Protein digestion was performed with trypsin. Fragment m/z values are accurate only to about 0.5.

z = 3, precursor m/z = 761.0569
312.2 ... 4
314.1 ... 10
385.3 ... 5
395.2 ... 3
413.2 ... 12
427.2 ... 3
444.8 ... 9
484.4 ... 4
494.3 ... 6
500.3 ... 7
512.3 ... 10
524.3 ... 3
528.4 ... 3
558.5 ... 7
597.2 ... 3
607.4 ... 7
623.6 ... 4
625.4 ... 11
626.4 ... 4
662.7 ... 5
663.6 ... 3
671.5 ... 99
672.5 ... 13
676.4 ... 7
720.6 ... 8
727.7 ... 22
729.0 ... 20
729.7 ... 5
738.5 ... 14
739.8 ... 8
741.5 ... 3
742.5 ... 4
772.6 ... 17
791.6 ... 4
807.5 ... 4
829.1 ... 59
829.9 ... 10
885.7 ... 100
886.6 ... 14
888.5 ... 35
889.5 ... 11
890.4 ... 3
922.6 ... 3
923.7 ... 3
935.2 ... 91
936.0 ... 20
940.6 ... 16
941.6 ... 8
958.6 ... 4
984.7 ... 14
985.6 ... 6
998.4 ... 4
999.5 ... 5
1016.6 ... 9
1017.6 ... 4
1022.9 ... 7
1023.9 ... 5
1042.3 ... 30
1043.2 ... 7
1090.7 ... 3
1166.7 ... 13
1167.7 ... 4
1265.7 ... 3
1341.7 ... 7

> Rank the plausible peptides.
TPDVVLLSDPEVQPDSANKEK (0.99)

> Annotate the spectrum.
| m/z | ion |
|---|---|
| 885.7 | y16++ |
| 671.5 | y12++ |
| 935.2 | y17++ |
| 829.1 | y15++ |
| 888.5 | y8 |
| 1042.3 | y19++ |
| 727.7 | y20+++ |
| 729.0 | y13++ |
| 772.6 | y14++ |
| 940.6 | b9 |
| 738.5 | b7 |
| 984.7 | y18++ |
| 1166.7 | b11 |
| 413.2 | b4 |
| 625.4 | b6 |
| 889.5 | y8 iso1 |
| 314.1 | b3 |
| 512.3 | b5 |
| 444.8 | y8++ |
| 1016.6 | y9 |
| 720.6 | b7-H2O or y13-NH3++ |
| 941.6 | b9 iso1 |
| 1341.7 | y12 |
| 607.4 | b6-H2O |
| 676.4 | y6 |
| 558.5 | y10++ |
| 494.3 | b5-H2O |
| 385.3 | a4 |
| 999.5 | y9-NH3 |
| 484.4 | a5 |
| 791.6 | y7 |
| 1017.6 | y9 iso1 |
| 1167.7 | b11 iso1 |
| 807.5 | b8-H2O |
| 626.4 | b6 iso1 |
| 395.2 | b4-H2O |
| 922.6 | b9-H2O |
| 1090.7 | y20++ |
| 1265.7 | b12 |

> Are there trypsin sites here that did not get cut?
Uncut after K19; total 1.

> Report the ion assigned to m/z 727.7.
The signal at m/z 727.7 corresponds to y20+++, namely the last 20 residues (PDVVLLSDPEVQPDSANKEK), charge 3+.

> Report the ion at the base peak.
It is y16++ at m/z 885.7: the last 16 residues (LLSDPEVQPDSANKEK), charge 2+.

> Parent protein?
Flagellar associated protein (CHLRE_12g487700v5, A0A2K3D2B3), residues 536 to 556.